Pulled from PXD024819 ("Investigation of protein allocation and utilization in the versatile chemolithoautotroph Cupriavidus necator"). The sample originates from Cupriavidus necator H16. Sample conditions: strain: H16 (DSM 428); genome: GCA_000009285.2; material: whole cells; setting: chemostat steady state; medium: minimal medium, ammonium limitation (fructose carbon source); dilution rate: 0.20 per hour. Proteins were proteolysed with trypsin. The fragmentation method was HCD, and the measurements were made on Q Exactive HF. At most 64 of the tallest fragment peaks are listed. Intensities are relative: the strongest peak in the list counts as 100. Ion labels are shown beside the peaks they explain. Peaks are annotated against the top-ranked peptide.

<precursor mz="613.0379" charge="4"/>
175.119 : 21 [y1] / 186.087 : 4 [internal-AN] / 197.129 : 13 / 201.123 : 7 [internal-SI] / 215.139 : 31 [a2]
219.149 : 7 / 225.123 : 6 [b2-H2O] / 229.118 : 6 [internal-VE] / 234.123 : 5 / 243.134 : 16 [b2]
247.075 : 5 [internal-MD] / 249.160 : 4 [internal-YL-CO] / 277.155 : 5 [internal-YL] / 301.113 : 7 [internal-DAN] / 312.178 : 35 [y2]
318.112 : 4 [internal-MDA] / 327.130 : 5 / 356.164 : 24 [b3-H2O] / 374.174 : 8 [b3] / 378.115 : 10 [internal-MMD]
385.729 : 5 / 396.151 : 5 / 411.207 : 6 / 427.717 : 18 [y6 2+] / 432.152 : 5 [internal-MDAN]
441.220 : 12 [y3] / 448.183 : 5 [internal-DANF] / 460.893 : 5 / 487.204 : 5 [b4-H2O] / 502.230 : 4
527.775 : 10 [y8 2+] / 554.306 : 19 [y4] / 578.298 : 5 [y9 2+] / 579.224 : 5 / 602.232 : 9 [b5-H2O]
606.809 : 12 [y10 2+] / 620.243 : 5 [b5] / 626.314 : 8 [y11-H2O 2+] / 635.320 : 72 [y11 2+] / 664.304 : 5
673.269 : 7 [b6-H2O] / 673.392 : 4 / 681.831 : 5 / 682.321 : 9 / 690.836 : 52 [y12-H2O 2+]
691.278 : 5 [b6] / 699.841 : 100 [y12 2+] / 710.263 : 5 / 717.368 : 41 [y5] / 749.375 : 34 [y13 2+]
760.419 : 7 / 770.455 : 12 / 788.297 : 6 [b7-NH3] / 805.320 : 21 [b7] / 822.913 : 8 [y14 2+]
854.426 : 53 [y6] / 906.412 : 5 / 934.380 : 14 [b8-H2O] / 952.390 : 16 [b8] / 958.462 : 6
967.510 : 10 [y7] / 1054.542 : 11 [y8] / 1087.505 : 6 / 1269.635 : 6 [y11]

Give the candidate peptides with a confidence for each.
ELMMDANFVEGGTSIHYLEHR
ID confidence: high, 99%

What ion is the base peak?
Peak at m/z 699.841, assigned y12 2+: the last 12 residues (EGGTSIHYLEHR), charge 2+.

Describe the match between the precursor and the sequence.
Theoretical m/z = 613.0373, thus error = +0.9 ppm.